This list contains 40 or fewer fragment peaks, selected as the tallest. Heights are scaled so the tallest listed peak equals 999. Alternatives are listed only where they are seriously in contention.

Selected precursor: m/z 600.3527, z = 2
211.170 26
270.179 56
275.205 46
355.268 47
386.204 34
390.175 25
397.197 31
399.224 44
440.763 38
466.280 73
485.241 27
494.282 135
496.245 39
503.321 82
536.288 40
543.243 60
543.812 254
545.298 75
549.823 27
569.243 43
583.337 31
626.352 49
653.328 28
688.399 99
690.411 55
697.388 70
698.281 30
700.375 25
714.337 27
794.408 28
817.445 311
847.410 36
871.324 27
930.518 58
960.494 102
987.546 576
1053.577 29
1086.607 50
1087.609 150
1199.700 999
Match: IVGIENAEVKK
Chance of being right: 0.99
Mods: none; Molecular formula: C53H94N14O17; Precursor mass error: -1.1 ppm; Intensity explained: 72%; Source protein: 1-acyl-sn-glycerol-3-phosphate acyltransferases (SAMN05444388_11551, A0A1M5UYX7); Location: 5-15; Observed mass: 1198.691 Da; Residues whose order the peaks leave open: E8-V9
Fragment assignments:
270.18 → b3
275.21 → y2
399.22 → internal VGIE
494.28 → y9++
503.32 → y4
543.81 → y10++
626.35 → b6
688.40 → y6
697.39 → b7
817.45 → y7
930.52 → y8
987.55 → y9
1053.58 → b10
1086.61 → y10
1199.70 → p

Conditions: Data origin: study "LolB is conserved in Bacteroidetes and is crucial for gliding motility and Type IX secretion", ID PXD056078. Organism(s): Flavobacterium johnsoniae. Proteins were cut into peptides with trypsin. Instrument of acquisition: timsTOF Pro.